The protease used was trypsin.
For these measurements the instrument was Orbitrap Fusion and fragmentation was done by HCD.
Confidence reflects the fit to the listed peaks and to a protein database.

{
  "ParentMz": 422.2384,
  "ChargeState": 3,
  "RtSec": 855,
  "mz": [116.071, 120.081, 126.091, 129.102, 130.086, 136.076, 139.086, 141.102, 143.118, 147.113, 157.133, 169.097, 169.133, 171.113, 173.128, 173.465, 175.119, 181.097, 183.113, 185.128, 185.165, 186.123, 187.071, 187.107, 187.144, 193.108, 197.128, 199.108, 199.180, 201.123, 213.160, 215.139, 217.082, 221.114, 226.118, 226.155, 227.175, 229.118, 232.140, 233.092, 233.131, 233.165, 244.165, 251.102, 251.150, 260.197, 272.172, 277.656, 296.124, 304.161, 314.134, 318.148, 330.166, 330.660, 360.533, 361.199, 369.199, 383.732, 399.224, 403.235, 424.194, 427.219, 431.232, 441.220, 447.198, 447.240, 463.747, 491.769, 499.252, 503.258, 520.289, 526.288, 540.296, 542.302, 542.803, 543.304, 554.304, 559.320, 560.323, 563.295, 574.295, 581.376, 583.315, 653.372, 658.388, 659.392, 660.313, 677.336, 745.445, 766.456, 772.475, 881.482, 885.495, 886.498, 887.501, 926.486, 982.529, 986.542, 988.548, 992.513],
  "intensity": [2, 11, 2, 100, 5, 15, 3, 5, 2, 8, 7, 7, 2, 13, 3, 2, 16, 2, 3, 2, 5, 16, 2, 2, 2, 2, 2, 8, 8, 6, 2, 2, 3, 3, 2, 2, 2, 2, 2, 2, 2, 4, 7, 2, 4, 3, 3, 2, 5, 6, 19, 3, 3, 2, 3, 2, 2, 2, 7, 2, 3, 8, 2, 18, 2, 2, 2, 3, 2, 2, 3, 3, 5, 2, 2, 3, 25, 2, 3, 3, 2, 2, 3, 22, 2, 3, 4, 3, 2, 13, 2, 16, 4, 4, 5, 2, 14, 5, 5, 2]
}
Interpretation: GKPTDIVLHER
Confidence: firm
Modified residues: none; Matched intensity: 38%; Cleavages seen: 9 of 10; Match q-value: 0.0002; Neutral mass: 1263.693 Da; Residues whose order the peaks leave open: G1-K2
Matched peaks: 169.097 b2-NH3, 175.119 y1, 186.123 b2, 221.114 y3(2+), 277.656 y4(2+), 296.124 int(PTD-H2O), 304.161 y2, 314.134 int(PTD), 330.166 int(TDI), 360.533 y9(3+), 383.732 y6(2+), 424.194 y3-NH3, 427.219 int(PTDI), 441.220 y3, 491.769 y8(2+), 499.252 b5, 526.288 int(PTDIV), 540.296 y9(2+), 554.304 y4, 653.372 y5, 766.456 y6, 881.482 y7, 982.529 y8